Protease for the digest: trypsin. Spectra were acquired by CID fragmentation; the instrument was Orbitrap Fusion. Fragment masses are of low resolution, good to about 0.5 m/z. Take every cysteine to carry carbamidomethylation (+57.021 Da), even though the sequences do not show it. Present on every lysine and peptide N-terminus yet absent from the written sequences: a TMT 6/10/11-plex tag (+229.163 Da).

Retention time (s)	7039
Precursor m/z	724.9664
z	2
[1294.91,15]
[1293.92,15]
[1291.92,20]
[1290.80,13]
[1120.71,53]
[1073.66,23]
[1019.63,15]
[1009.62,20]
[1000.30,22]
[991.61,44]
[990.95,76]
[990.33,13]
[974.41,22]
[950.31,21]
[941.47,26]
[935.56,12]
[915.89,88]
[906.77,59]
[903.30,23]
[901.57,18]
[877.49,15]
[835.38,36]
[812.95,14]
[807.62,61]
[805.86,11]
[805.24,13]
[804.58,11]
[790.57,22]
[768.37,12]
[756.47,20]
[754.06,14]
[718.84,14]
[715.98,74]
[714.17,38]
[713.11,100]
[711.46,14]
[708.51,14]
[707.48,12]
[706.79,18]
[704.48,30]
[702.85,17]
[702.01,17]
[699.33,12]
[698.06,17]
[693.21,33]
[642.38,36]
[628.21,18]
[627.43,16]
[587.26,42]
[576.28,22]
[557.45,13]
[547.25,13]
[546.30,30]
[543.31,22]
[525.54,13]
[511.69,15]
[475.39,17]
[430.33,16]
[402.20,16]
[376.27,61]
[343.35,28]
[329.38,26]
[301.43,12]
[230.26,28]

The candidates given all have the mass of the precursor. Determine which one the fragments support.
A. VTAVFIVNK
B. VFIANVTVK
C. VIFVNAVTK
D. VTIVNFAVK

D
Totals of matched b and y ions: 7 for A, 8 for B, 6 for C and 16 for D.

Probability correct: 0.99
Assigned peaks: precursor-H2O++ at 715.98 | y5 at 807.62 | y1 at 376.27 | y6 at 906.77 | y8 at 1120.71 | b4 at 642.38 | y4 at 693.21 | y3 at 546.30 | b1 at 329.38 | b8 at 1073.66 | b3 at 543.31 | b7 at 974.41 | b5 at 756.47 | y2 at 475.39 | b2 at 430.33 | a2 at 402.20 | y7 at 1019.63 | y3 M+1 at 547.25 | a1 at 301.43